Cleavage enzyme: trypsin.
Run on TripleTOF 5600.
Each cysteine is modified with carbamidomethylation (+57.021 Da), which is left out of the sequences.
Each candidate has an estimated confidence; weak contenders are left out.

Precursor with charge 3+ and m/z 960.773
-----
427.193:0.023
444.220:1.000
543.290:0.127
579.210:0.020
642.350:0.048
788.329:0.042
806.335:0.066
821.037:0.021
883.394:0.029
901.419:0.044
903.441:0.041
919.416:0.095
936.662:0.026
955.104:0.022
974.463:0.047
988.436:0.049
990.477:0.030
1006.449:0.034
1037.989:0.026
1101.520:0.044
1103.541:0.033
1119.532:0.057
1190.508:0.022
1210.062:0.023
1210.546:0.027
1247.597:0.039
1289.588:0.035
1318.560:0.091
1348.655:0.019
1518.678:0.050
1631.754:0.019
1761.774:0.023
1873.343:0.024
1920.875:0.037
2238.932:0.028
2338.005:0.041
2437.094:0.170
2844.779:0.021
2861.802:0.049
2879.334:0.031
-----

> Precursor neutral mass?
Mass (neutral) 2879.297 Da, computed as (m/z − 1.00728) × 3.

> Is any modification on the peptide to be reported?
Yes, it carries oxidation on M21.

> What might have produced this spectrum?
* TTDCTGGILSIQTDQGEEANM(+15.99)VVPGDR 99%

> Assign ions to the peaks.
427.193 = y4-NH3; 444.220 = y4; 543.290 = y5; 579.210 = b5; 642.350 = y6; 788.329 = b8-H2O; 806.335 = b8; 901.419 = b9-H2O; 903.441 = y8; 919.416 = b9; 955.104 = precursor-NH3 3+; 974.463 = y9; 988.436 = b10-H2O; 1006.449 = b10; 1037.989 = y19 2+; 1101.520 = b11-H2O; 1119.532 = b11; 1247.597 = b12; 1289.588 = y12; 1348.655 = b13; 1631.754 = b16-NH3; 1761.774 = y16; 2238.932 = b21; 2338.005 = b22; 2437.094 = b23

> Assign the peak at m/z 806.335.
That peak, m/z 806.335, is b8: the first 8 residues (TTDCTGGI), charge 1+.

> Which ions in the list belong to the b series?
b5, b8, b9, b10, b11, b12, b13, b21, b22 and b23.